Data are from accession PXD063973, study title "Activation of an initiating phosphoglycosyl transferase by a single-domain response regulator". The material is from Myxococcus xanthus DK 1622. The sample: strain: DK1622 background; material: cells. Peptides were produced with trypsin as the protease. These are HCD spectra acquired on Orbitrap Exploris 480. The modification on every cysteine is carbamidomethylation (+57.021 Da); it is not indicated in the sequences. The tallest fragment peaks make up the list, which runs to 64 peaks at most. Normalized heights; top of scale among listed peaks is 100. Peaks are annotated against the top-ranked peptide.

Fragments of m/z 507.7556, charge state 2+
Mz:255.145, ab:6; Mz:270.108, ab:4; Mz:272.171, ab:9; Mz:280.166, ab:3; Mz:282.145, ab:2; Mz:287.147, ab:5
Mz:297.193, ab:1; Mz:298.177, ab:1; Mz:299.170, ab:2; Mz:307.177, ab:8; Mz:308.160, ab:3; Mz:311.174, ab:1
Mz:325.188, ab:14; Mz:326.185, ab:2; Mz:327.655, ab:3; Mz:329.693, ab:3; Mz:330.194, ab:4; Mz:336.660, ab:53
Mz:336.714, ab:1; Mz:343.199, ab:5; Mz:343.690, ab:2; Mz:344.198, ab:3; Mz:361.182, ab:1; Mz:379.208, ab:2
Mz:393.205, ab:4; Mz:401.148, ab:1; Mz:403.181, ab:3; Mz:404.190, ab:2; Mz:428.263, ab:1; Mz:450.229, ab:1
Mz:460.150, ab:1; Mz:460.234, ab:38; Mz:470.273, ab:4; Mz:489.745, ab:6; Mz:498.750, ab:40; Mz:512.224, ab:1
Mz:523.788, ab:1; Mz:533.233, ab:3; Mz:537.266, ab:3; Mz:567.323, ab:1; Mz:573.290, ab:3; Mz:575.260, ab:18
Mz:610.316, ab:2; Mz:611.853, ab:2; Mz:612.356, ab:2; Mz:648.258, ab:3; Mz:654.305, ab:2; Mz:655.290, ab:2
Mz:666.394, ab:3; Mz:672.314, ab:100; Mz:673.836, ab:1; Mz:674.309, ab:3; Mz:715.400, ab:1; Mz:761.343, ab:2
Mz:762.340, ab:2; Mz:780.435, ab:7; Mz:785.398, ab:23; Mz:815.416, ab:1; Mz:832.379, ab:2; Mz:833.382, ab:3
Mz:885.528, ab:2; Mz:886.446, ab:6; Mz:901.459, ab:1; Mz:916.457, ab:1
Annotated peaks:
- 272.171: y2
- 460.234: y4
- 575.260: y5
- 672.314: y6
- 336.660: y6++
- 785.398: y7
- 393.205: y7++
- 886.446: y8
- 343.199: b3
- 255.145: y2-NH3
- 654.305: y6-H2O
- 655.290: y6-NH3
- 327.655: y6-H2O++
- 325.188: b3-H2O
- 537.266: b5-H2O
- 498.750: prec-H2O++
- 270.108: internal PDG
- 401.148: internal PDGM
Possible identities:
* QTLPDGMPR [99%]
Modifications: none | Chemical formula: C42H71N13O14S | Theoretical neutral mass: 1013.4964 Da | Cleavages seen: 6 of 8 | Order not fixed by the main ion series: G6-M7, P8-R9
Probable co-eluting peptide: HGAHLGIALDGDADR (3+, m/z 506.58): y3 361.182, b4 403.181, y5 533.233, b6 573.290, y6 648.258, y7 761.343, y8 832.379